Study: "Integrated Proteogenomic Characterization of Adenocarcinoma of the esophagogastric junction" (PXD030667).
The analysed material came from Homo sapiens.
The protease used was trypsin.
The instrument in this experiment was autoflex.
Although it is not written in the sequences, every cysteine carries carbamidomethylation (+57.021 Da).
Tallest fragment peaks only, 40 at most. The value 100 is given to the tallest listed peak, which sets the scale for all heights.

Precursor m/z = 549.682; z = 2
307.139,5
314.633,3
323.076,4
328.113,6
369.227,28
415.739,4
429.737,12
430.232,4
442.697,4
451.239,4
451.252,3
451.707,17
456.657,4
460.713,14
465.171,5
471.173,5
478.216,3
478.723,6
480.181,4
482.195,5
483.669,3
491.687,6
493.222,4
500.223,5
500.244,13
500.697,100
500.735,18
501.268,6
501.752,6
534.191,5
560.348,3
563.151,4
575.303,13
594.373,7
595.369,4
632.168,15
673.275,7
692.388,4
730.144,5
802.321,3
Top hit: S[Phospho]EEHS[Phospho]PPR (99%)
Theoretical neutral mass: 1097.3580 Da; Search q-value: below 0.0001
Peak annotations: b3-H3PO4 = 328.113; y3 = 369.227; b4-H3PO4 = 465.171; prec-H3PO4++ = 500.697; b4 = 563.151; y5-H3PO4 = 575.303; b5-H3PO4 = 632.168; y5 = 673.275; b5 = 730.144; y6 = 802.321